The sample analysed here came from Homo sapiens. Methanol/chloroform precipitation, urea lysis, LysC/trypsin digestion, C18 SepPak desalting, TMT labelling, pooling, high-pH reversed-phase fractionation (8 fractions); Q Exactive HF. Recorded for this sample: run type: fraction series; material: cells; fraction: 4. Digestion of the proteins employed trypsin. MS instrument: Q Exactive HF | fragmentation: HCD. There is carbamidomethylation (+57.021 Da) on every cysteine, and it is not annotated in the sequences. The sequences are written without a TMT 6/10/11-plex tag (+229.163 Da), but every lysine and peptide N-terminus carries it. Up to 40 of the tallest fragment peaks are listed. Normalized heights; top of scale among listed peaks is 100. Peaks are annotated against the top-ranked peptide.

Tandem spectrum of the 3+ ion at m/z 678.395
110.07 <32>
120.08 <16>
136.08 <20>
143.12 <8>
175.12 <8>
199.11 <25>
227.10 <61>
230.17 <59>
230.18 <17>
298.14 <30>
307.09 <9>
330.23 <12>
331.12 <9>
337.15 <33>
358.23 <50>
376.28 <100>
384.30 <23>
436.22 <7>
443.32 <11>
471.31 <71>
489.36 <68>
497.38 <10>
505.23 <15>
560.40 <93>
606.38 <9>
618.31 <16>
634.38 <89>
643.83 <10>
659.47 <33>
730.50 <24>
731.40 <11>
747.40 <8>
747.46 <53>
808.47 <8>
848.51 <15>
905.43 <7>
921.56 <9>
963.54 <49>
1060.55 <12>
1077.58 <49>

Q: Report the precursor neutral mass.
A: It is 2032.163 Da, since (m/z − 1.00728) × 3 gives that value.

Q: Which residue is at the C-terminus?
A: K (lysine).

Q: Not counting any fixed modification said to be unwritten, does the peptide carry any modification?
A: No, nothing to report.

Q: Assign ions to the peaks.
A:
y1	376.28
y2	489.36
y3	560.40
y4	659.47
y4^2	330.23
y5	730.50
b1	358.23
b2	471.31
b3	634.38
b4	747.46
b5	848.51
b6	963.54
b7	1077.58
b7-NH3	1060.55
a2	443.32
a3	606.38
PE-CO internal	199.11
PE internal	227.10
PEA internal	298.14
TDN internal	331.12
Y immonium	136.08
cleaved tag	230.17

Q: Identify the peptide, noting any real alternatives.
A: QIYLTDNPEAVAIK (99%)

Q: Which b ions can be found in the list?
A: b1, b2, b3, b4, b5, b6 and b7.

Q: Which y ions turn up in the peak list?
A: y1, y2, y3, y4 and y5.

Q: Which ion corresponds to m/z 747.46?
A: Identity of m/z 747.46: b4 - the first 4 residues (QIYL), charge 1+.

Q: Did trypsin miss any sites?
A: None.